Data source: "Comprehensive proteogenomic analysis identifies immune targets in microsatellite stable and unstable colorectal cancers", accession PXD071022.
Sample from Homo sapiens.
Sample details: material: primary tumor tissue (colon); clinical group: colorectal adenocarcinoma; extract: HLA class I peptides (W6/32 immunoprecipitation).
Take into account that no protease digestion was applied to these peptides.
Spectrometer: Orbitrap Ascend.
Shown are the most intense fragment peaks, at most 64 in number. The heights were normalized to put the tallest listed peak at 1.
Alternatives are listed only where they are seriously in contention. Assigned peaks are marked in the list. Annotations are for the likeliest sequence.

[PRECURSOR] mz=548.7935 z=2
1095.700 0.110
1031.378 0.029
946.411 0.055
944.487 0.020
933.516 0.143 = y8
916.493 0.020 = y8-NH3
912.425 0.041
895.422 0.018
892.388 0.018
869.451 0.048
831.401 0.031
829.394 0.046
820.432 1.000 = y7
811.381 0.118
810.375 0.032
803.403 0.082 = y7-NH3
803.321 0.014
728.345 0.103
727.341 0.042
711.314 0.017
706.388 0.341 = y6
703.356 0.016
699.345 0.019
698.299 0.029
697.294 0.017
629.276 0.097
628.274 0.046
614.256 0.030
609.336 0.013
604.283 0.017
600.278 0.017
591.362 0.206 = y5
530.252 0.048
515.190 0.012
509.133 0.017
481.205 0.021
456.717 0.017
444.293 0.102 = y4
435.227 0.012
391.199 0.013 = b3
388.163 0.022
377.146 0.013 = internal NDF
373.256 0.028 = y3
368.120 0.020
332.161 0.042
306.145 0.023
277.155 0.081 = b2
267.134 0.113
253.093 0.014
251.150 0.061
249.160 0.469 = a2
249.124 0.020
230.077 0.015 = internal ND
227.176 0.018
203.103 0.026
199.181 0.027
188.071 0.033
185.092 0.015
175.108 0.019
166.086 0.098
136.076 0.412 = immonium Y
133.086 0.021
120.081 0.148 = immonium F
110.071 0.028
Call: YLNDFARVV
Estimated confidence: almost certain, 99%
Elemental formula: C51H77N13O14
Precursor error: +1.1 ppm
Intensity explained: 63%
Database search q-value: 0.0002
Protein: Stabilin-1 (STAB1, Q9NY15)
Location: 1682-1690
Taxon: Homo sapiens
Residues the ladder does not order: R7-V9